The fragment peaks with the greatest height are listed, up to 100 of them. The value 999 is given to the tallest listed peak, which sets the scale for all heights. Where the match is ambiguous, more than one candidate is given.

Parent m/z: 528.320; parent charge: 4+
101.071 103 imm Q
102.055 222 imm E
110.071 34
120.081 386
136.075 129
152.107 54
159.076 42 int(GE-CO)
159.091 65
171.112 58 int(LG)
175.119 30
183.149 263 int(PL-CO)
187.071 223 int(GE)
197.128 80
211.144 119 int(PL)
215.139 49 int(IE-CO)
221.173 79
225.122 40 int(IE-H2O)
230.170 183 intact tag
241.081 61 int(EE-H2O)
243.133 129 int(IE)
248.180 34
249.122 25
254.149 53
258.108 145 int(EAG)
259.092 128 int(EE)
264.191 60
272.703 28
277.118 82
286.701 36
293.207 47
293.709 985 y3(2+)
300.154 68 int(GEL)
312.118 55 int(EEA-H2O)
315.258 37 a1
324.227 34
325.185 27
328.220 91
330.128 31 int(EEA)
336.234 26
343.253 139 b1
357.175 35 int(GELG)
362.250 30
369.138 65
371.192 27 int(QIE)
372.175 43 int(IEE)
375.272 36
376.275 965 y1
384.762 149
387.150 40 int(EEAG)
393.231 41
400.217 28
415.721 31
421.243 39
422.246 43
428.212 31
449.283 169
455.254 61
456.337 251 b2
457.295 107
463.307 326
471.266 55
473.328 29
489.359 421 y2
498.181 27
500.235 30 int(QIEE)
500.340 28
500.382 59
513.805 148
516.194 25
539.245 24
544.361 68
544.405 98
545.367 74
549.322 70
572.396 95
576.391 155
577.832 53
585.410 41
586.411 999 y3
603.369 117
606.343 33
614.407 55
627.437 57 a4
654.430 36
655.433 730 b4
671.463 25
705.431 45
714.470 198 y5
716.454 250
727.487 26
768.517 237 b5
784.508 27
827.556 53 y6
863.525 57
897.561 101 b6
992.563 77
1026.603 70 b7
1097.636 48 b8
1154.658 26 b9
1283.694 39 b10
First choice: [+229.1629]-LLAQIEEAGELGAPLK[+229.1629]
Chance of being right: 99%
Other possibilities: n/a
Molecular formula: C90[13C]8H166N20[15N]2O28; Calculated mass: 2109.2451 Da; Intensity explained: 63%; Cleavages seen: 13 of 15; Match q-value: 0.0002; From protein: 5-methyltetrahydropteroyltriglutamate--homocysteine methyltransferase (metE, A0ABX6NJU3); Location: 137-152; Taxon: Oceanidesulfovibrio marinus; Precursor neutral mass: 2109.251 Da; Residues the ladder does not order: A3-Q4, G12-A13

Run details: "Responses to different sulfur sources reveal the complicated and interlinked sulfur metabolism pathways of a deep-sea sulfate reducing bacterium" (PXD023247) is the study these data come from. This one is from Oceanidesulfovibrio marinus. Digested with trypsin. The fragmentation method was HCD, and the measurements were made on Q Exactive Plus.